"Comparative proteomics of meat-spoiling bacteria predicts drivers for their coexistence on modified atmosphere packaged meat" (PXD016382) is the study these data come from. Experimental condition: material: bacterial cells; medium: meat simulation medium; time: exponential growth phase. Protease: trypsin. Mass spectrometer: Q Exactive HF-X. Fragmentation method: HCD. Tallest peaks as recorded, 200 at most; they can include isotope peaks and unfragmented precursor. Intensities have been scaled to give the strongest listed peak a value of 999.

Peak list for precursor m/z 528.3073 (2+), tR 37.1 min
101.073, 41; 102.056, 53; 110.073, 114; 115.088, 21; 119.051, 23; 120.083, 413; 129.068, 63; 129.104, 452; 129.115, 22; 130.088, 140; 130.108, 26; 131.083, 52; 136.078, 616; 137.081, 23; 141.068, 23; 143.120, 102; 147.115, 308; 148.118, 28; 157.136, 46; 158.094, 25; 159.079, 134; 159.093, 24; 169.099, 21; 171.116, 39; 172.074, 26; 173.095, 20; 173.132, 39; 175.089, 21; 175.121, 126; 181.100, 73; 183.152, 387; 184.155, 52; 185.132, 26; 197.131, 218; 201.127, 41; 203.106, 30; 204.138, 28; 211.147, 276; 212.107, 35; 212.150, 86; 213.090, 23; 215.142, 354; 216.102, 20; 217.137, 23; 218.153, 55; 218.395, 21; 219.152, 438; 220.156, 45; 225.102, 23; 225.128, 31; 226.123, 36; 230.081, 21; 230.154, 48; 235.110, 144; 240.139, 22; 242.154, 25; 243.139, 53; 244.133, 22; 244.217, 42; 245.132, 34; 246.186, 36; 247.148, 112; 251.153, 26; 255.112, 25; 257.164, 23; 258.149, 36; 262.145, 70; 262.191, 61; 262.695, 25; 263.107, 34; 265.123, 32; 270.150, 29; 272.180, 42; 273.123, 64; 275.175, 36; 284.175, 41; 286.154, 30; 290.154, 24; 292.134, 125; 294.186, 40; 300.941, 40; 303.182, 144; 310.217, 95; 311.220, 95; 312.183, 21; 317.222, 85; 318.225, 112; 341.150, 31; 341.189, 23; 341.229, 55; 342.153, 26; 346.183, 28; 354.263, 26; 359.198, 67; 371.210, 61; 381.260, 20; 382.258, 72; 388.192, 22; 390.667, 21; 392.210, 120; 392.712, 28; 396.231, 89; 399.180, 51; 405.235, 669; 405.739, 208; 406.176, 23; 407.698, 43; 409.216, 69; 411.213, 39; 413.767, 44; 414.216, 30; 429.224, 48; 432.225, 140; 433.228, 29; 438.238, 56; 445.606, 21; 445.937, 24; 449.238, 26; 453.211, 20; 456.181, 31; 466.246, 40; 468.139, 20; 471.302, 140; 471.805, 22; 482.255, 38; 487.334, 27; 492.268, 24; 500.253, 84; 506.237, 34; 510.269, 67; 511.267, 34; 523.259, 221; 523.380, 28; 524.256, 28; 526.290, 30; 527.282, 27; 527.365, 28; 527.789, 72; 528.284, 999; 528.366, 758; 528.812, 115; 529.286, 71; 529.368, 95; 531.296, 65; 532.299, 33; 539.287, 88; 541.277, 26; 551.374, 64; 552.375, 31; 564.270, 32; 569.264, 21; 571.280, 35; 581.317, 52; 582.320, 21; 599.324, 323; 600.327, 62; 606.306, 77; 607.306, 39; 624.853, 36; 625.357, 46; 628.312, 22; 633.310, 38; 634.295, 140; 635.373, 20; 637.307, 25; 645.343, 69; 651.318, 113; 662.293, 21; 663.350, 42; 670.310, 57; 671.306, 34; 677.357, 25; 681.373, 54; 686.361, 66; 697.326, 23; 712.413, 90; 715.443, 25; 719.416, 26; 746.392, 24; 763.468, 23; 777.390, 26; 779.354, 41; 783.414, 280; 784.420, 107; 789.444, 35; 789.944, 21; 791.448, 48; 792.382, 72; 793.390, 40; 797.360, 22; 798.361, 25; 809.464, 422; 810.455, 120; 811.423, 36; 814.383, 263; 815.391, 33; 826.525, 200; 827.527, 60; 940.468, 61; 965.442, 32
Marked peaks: 147.12 [y1]; 284.18 [y2]; 371.21 [y3]; 500.25 [y4]; 599.32 [y5]; 712.41 [y6]; 809.46 [y7]; 405.24 [y7²⁺]; 247.15 [b2]; 129.10 [y1-H2O]; 130.09 [y1-NH3]; 581.32 [y5-H2O]; 791.45 [y7-H2O]; 396.23 [y7-H2O²⁺]; 219.15 [a2]; 310.22 [int. VPI]; 102.06 [Imm-E]; 110.07 [Imm-H]; 120.08 [Imm-F]; 130.11 [y1-H2O isotope]; 148.12 [y1 isotope]; 220.16 [a2 isotope]; 405.74 [y7²⁺ isotope]; 582.32 [y5-H2O isotope]; 600.33 [y5 isotope]
Top candidate: FVPIVESHK, probability 99%
Calculated monoisotopic mass: 1054.5811 Da; Backbone bonds with an ion: 7 of 8; Protein: Glutamate racemase (racE, A0AAW9K1Q4); Protein positions: 147-155; Measured neutral mass: 1054.600 Da; Stretches of unproven order: F1-V2
Probable co-eluting peptide: EIYQNFDK, charge 2, m/z 528.76; its peaks: 243.14 [b2]; 262.15 [y2]; 409.22 [y3]; 523.26 [y4]; 651.32 [y5]; 814.38 [y6]